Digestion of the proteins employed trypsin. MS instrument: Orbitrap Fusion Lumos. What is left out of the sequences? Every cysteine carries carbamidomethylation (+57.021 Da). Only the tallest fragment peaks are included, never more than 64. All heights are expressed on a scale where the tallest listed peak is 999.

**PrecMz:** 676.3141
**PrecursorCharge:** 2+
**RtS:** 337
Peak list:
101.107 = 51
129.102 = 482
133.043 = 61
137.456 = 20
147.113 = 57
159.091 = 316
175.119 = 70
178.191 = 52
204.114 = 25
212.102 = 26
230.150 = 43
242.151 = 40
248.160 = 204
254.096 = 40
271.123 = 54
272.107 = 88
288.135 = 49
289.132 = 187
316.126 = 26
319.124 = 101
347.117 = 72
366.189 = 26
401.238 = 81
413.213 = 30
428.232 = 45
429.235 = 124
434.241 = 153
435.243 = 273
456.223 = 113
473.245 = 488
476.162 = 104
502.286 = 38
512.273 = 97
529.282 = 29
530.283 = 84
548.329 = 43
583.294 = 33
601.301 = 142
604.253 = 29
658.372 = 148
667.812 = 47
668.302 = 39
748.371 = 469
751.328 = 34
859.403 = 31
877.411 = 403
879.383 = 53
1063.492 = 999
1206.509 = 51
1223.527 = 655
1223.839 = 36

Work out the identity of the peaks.
y1 +R at 175.119, y4 +PSN at 473.245, y5 +Q at 601.301, y6 +F at 748.371, y7 +E at 877.411, y8 +W at 1063.492, y9 +C at 1223.527, b2 +KC at 289.132, b4 +WE at 604.253, b5 +F at 751.328, b6 +Q at 879.383, y4-NH3 at 456.223, y5-H2O at 583.294, y7-H2O at 859.403, y9-NH3 at 1206.509, b2-H2O at 271.123, b2-NH3 at 272.107, a1 at 101.107, int WE-CO at 288.135, int WE at 316.126, int CW-CO at 319.124, int CW at 347.117, imm(C(cam)) at 133.043, imm(W) at 159.091

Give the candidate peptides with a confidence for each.
KCWEFQPSNR (confidence 99%)

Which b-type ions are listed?
b2, b4, b5 and b6.

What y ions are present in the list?
y1, y4, y5, y6, y7, y8 and y9.

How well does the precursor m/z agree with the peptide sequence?
Using the theoretical m/z of 676.3142, one obtains an error of -0.2 ppm.

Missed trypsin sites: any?
Yes, 1; the enzyme did not cut after K1.